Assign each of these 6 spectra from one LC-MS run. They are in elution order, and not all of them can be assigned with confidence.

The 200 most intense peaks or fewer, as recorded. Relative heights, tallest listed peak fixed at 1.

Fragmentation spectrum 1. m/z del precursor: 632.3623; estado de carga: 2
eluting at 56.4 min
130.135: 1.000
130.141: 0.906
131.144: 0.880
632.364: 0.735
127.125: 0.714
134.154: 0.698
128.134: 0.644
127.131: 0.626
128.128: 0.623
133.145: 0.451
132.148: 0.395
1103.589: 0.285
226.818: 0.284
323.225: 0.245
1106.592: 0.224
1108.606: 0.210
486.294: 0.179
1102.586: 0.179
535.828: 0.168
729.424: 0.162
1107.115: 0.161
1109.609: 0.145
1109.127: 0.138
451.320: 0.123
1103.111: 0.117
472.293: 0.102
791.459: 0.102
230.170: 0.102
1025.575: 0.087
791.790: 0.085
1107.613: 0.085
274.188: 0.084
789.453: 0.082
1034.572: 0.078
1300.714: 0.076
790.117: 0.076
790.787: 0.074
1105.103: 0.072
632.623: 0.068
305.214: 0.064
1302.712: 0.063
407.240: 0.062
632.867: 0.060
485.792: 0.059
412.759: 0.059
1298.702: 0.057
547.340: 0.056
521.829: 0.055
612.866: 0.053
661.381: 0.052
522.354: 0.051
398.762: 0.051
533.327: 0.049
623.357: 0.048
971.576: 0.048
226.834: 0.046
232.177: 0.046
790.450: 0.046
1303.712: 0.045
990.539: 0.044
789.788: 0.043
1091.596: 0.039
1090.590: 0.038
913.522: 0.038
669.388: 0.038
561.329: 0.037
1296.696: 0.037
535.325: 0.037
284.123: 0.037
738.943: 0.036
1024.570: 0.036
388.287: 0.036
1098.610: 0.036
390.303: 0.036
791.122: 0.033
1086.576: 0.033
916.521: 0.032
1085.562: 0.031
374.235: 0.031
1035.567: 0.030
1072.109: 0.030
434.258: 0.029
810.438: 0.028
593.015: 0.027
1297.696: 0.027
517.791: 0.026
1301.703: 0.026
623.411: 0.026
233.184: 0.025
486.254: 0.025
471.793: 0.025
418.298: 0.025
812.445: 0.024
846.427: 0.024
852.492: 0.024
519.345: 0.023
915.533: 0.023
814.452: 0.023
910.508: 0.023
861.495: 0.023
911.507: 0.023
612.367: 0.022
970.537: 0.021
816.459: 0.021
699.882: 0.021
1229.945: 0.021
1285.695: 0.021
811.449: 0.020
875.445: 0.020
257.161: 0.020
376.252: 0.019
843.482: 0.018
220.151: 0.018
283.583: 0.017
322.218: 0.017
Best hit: (tmtpro)-IENLSEVR
Confidence in the match: 0.90
Alternative assignments: nothing close
Matched peaks: y2 = 274.19, y7 = 846.43, b1 = 418.30, b2 = 547.34, b3 = 661.38, b5 = 861.50, b6 = 990.54, y2-NH3 = 257.16, b5-H2O = 843.48, a1 = 390.30, a2 = 519.35, precursor-H2O^2+ = 623.36, precursor^2+ = 632.36, whole tag = 305.21, reporter = 127.13, reporter = 127.13, reporter = 128.13, reporter = 128.13, reporter = 130.14, reporter = 130.14, reporter = 131.14, reporter = 132.15, reporter = 133.15, reporter = 134.15, precursor^2+ M+1 = 632.87

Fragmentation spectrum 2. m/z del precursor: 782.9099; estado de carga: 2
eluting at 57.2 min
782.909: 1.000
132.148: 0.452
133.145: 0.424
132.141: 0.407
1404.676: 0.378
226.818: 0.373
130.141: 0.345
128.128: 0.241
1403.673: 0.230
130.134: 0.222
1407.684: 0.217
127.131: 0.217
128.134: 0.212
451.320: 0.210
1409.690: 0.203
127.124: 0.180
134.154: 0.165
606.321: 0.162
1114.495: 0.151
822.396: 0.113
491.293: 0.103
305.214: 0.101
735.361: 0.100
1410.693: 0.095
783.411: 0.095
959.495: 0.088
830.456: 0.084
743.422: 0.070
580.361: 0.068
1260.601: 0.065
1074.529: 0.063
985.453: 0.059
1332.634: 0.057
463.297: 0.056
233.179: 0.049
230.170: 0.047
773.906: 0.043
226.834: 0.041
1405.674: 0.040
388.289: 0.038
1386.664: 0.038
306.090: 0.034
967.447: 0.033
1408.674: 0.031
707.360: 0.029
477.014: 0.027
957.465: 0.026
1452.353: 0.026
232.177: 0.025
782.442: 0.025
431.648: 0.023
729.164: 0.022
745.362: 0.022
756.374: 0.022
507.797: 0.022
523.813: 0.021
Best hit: (tmtpro)-WDESYEK(tmtpro)
Confidence in the match: 0.99
Alternative assignments: nothing close
Matched peaks: y1 = 451.32, y2 = 580.36, y3 = 743.42, y4 = 830.46, y5 = 959.50, y6 = 1074.53, b1 = 491.29, b2 = 606.32, b3 = 735.36, b4 = 822.40, b5 = 985.45, b6 = 1114.50, b5-H2O = 967.45, a1 = 463.30, a3 = 707.36, a5 = 957.47, precursor-H2O^2+ = 773.91, precursor^2+ = 782.91, whole tag = 305.21, reporter = 127.12, reporter = 127.13, reporter = 128.13, reporter = 128.13, reporter = 130.13, reporter = 130.14, reporter = 132.14, reporter = 132.15, reporter = 133.15, reporter = 134.15, precursor^2+ M+1 = 783.41

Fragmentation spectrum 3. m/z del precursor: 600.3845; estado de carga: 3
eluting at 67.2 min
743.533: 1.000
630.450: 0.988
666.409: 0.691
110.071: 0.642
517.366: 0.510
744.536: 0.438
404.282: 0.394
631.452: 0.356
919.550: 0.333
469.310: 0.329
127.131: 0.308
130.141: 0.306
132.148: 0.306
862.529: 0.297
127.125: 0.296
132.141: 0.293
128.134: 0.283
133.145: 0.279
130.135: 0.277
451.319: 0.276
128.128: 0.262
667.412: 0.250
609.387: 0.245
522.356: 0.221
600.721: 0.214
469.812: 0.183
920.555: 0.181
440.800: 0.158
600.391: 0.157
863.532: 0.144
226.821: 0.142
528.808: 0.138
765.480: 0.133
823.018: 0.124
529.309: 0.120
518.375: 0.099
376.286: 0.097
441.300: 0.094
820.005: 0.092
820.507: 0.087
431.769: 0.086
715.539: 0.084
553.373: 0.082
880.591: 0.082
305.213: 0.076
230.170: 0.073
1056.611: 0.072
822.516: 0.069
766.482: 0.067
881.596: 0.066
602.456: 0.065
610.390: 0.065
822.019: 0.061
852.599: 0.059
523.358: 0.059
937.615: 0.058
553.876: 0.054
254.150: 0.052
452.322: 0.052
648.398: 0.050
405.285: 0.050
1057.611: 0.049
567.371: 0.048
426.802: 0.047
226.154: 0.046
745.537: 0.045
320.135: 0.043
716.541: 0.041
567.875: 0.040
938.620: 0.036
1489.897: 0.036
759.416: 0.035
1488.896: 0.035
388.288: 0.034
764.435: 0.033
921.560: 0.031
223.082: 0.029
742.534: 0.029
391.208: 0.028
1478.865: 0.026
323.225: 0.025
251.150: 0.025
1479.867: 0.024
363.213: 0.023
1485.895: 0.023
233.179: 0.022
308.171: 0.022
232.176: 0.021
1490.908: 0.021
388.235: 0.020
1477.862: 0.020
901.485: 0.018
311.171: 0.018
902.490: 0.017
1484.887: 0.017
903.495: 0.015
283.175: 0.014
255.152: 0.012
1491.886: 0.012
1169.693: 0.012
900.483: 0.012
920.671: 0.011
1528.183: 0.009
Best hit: (tmtpro)-VILLHGPVGSAK(tmtpro)
Confidence in the match: 0.99
Alternative assignments: nothing close
Matched peaks: y1 = 451.32, y2 = 522.36, y3 = 609.39, y4 = 666.41, y5 = 765.48, y6 = 862.53, y6^2+ = 431.77, y7 = 919.55, y8 = 1056.61, y8^2+ = 528.81, y9 = 1169.69, b1 = 404.28, b2 = 517.37, b3 = 630.45, b4 = 743.53, b5 = 880.59, b5^2+ = 440.80, b6 = 937.62, b6^2+ = 469.31, b8^2+ = 567.37, y4-H2O = 648.40, a1 = 376.29, a3 = 602.46, a4 = 715.54, a5 = 852.60, LH internal = 251.15, GPV internal = 254.15, LHG internal = 308.17, GPVG internal = 311.17, HGPV internal = 391.21, imm(H) = 110.07, whole tag = 305.21, reporter = 127.13, reporter = 127.13, reporter = 128.13, reporter = 128.13, reporter = 130.14, reporter = 130.14, reporter = 132.14, reporter = 132.15, reporter = 133.15, GPV internal M+1 = 255.15, b1 M+1 = 405.29, b5^2+ M+1 = 441.30, y1 M+1 = 452.32, b6^2+ M+1 = 469.81, y2 M+1 = 523.36, y8^2+ M+1 = 529.31, b8^2+ M+1 = 567.88, y3 M+1 = 610.39, b3 M+1 = 631.45, y4 M+1 = 667.41, a4 M+1 = 716.54, b4 M+1 = 744.54, b4 M+2 = 745.54, y5 M+1 = 766.48, y6 M+1 = 863.53, b5 M+1 = 881.60, y7 M+1 = 920.56, y7 M+2 = 921.56, b6 M+1 = 938.62, y8 M+1 = 1057.61

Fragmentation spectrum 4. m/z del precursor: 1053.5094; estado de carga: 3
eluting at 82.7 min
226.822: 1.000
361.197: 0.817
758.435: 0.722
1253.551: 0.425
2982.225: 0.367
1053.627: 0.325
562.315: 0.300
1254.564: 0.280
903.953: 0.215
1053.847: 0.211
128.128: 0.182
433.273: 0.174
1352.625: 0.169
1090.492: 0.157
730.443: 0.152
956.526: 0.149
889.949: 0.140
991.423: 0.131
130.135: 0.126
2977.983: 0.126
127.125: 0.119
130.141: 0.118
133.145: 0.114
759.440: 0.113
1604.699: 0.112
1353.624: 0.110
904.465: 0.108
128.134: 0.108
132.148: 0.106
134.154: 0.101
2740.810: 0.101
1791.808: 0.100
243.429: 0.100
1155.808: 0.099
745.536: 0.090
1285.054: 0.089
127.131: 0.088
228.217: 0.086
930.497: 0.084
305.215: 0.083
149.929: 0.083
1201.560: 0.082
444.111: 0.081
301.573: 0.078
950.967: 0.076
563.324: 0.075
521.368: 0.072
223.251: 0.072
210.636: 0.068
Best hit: (tmtpro)-QEPVPTPESVWDHVYVNSENADWR
Confidence in the match: 0.90
Alternative assignments: nothing close
Matched peaks: y2 = 361.20, y8 = 991.42, y9 = 1090.49, y10 = 1253.55, y11 = 1352.63, y13 = 1604.70, b1 = 433.27, b2 = 562.32, b4 = 758.44, b6 = 956.53, b13^2+ = 903.95, a4 = 730.44, whole tag = 305.22, reporter = 127.13, reporter = 127.13, reporter = 128.13, reporter = 128.13, reporter = 130.14, reporter = 130.14, reporter = 132.15, reporter = 133.15, reporter = 134.15, b4 M+1 = 759.44, y10 M+1 = 1254.56, y11 M+1 = 1353.62

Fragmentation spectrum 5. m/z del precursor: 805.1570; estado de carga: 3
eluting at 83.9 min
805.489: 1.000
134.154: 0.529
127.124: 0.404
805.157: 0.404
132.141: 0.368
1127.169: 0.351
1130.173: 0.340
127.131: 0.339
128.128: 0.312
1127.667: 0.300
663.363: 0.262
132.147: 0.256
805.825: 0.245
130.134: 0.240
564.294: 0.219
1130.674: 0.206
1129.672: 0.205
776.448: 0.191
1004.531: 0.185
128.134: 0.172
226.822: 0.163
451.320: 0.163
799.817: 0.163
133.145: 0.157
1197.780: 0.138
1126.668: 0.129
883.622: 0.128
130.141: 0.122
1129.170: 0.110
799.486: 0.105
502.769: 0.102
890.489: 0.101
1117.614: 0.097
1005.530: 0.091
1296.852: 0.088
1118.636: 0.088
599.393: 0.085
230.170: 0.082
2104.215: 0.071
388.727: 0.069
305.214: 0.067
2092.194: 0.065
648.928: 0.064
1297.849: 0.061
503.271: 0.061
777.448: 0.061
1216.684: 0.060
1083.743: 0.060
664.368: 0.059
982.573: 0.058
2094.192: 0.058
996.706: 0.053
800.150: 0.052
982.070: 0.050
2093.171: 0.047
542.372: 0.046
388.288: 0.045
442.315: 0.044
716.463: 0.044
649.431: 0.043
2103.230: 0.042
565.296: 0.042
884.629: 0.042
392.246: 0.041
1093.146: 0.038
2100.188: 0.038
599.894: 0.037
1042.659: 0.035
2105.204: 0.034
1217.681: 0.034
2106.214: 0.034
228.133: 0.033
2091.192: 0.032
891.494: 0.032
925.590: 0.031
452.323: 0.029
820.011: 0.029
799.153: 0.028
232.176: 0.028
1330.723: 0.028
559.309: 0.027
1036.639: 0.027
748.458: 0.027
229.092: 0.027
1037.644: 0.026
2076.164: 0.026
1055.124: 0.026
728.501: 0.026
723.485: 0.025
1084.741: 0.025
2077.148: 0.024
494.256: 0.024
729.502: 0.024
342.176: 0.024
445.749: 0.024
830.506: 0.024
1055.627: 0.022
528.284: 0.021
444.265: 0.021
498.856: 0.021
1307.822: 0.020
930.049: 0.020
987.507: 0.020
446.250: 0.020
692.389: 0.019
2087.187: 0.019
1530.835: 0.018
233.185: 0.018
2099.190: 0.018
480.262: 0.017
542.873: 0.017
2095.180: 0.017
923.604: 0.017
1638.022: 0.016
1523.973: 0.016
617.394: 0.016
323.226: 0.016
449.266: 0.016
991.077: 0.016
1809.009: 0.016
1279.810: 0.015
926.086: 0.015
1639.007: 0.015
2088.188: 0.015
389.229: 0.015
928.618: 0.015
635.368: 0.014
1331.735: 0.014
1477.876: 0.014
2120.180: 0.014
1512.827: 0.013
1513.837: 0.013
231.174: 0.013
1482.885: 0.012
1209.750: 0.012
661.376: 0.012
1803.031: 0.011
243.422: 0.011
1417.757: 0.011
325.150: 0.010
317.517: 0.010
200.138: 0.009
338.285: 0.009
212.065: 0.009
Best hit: (tmtpro)-SGDVLNNIVNSIK(tmtpro)K(tmtpro)
Confidence in the match: 0.99
Alternative assignments: nothing close
Matched peaks: y1 = 451.32, y2 = 883.62, y2^2+ = 442.32, y3 = 996.71, y3^2+ = 498.86, y4 = 1083.74, y4^2+ = 542.37, y5 = 1197.78, y5^2+ = 599.39, y6 = 1296.85, y6^2+ = 648.93, y8 = 1523.97, y9 = 1638.02, y11^2+ = 925.59, y11^3+ = 617.39, b1 = 392.25, b2 = 449.27, b3 = 564.29, b4 = 663.36, b5 = 776.45, b6 = 890.49, b7 = 1004.53, b8 = 1117.61, b9 = 1216.68, b10 = 1330.72, b11 = 1417.76, b12 = 1530.84, b13^2+ = 982.07, y6-NH3 = 1279.81, b7-NH3 = 987.51, b12-H2O = 1512.83, a4 = 635.37, precursor-H2O^3+ = 799.15, precursor-NH3^3+ = 799.49, precursor^3+ = 805.16, LN-CO internal = 200.14, LN internal = 228.13, NN internal = 229.09, LNN internal = 342.18, whole tag = 305.21, reporter = 127.12, reporter = 127.13, reporter = 128.13, reporter = 128.13, reporter = 130.13, reporter = 130.14, reporter = 132.14, reporter = 132.15, reporter = 133.15, reporter = 134.15, y1 M+1 = 452.32, y4^2+ M+1 = 542.87, b3 M+1 = 565.30, y5^2+ M+1 = 599.89, y6^2+ M+1 = 649.43, b4 M+1 = 664.37, b5 M+1 = 777.45, precursor-NH3^3+ M+1 = 799.82, precursor-NH3^3+ M+2 = 800.15, precursor^3+ M+1 = 805.49, precursor^3+ M+2 = 805.83, y2 M+1 = 884.63, b6 M+1 = 891.49, y11^2+ M+1 = 926.09, b13^2+ M+1 = 982.57, b7 M+1 = 1005.53, y4 M+1 = 1084.74, b9 M+1 = 1217.68, y6 M+1 = 1297.85, b10 M+1 = 1331.74, b12-H2O M+1 = 1513.84

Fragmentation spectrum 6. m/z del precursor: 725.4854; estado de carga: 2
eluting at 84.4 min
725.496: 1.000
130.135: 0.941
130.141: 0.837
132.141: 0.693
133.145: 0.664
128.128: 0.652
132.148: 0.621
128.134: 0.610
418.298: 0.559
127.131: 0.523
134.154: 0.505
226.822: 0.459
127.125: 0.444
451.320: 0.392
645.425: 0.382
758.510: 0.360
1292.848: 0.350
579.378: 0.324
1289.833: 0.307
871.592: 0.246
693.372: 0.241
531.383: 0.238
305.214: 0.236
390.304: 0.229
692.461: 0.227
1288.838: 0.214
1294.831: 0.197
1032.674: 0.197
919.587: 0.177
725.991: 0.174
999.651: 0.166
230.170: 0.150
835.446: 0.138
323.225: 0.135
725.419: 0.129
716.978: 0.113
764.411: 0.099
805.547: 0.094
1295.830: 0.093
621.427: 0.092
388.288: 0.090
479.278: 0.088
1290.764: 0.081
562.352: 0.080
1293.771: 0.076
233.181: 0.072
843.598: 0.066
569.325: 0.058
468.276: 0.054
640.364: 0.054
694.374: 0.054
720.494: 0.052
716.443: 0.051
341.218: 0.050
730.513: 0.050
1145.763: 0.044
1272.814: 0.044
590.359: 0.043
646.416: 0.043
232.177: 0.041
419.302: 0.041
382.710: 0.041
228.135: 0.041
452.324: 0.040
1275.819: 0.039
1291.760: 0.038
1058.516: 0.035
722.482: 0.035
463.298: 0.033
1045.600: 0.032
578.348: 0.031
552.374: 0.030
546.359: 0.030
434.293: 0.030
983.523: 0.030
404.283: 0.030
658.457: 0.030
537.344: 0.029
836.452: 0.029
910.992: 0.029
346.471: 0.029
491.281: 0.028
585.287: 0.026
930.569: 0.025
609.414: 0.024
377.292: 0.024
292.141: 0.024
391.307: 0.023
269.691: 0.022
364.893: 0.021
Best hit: (tmtpro)-ILNLIQK(tmtpro)
Confidence in the match: 0.65
Alternative assignments: (tmtpro)-LLNLIQK(tmtpro) (confidence 0.35)
Matched peaks, taking the likeliest candidate: y1 = 451.32, y2 = 579.38, y3 = 692.46, y4 = 805.55, y5 = 919.59, y6 = 1032.67, b1 = 418.30, b2 = 531.38, b3 = 645.43, b4 = 758.51, b5 = 871.59, b6 = 999.65, y1-NH3 = 434.29, y2-NH3 = 562.35, a1 = 390.30, a4 = 730.51, a5 = 843.60, precursor-NH3^2+ = 716.98, LN internal = 228.14, LNL internal = 341.22, whole tag = 305.21, reporter = 127.13, reporter = 127.13, reporter = 128.13, reporter = 128.13, reporter = 130.14, reporter = 130.14, reporter = 132.14, reporter = 132.15, reporter = 133.15, reporter = 134.15, a1 M+1 = 391.31, b1 M+1 = 419.30, y1 M+1 = 452.32

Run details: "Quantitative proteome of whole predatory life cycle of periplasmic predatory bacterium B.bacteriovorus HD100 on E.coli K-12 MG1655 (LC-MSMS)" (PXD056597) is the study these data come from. The sample is from Bdellovibrio bacteriovorus HD100. The sample: strain: HD100 and K-12 MG1655; material: cell pellet; genotype: wild type; medium: Ca/HEPES buffer. The digestion used trypsin. What were the spectra measured on? Orbitrap Fusion Lumos.